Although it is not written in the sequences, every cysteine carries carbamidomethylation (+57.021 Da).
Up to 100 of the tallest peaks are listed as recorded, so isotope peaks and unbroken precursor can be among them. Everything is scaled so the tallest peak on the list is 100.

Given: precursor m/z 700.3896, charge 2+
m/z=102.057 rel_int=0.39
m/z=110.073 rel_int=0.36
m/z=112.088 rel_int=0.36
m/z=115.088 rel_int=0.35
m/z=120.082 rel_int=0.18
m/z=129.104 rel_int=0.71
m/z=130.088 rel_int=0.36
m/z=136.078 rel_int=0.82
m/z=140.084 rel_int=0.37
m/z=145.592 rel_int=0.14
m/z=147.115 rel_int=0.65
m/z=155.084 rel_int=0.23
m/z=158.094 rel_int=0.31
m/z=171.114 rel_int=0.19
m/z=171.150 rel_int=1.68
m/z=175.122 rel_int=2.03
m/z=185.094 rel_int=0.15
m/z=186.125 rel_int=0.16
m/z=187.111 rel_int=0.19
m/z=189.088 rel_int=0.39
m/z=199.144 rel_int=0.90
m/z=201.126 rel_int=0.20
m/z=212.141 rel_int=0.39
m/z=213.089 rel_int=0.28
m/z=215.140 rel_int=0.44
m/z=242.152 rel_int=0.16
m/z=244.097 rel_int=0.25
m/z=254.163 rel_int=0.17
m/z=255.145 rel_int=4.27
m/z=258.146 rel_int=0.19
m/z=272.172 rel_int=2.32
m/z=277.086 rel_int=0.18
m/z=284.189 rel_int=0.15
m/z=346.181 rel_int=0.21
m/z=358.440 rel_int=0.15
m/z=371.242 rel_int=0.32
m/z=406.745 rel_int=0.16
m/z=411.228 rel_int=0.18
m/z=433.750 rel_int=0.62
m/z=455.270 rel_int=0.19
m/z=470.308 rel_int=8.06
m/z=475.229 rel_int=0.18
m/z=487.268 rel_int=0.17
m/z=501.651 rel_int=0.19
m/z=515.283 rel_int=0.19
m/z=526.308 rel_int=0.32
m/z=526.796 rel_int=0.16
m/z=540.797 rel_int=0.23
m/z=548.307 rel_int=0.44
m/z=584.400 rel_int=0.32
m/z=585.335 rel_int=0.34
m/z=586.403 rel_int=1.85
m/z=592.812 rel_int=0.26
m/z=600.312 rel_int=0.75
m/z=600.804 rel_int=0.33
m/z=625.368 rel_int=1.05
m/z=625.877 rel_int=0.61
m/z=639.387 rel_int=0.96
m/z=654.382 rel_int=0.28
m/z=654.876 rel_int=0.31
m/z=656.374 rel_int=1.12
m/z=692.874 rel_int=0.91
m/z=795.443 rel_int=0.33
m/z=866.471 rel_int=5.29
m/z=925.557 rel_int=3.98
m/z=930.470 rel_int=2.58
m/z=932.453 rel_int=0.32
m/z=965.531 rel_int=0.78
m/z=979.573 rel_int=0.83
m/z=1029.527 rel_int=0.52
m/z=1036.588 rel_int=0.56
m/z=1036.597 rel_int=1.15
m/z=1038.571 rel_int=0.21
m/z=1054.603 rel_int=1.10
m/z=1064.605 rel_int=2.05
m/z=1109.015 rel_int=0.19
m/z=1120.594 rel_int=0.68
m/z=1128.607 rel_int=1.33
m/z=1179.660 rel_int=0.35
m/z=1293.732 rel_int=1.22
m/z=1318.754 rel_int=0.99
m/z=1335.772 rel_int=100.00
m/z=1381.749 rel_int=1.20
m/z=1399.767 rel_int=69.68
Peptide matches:
  VVM(ox)ELRADVVPR (prob. 0.90)
PTMs: oxidation on M3
Chemical formula: C60H106N18O18S
Share of listed intensity explained: 47%
Backbone bonds with an ion: 10 of 11
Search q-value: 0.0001
Source protein: Peptidyl-prolyl cis-trans isomerase (ppiaa, Q6TNR5)
Protein's organism: Danio rerio
Observed mass: 1398.765 Da
Order not shown by the fragments: none
Interpreted peaks: 175.122 (y1); 272.172 (y2); 371.242 (y3); 470.308 (y4); 585.335 (y5); 656.374 (y6); 406.745 (y7²⁺); 925.557 (y8); 1054.603 (y9); 199.144 (b2); 346.181 (b3); 930.470 (b8); 1128.607 (b10); 158.094 (y1-NH3); 254.163 (y2-H2O); 255.145 (y2-NH3); 795.443 (y7-NH3); 1036.597 (y9-H2O); 592.812 (y10-NH3²⁺); 866.471 (b8-CH4SO); 1064.605 (b10-CH4SO); 171.150 (a2); 1399.767 (precursor); 112.088 (imm. R-NH3)

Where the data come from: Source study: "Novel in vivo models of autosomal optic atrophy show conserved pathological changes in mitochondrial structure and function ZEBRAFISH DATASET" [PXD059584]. Biological source: Danio rerio. Sample details: material: larval heads. The protease here was trypsin. The spectra were recorded on Q Exactive. Processing: isotope clusters collapsed and converted to charge 1; other peaks left as measured.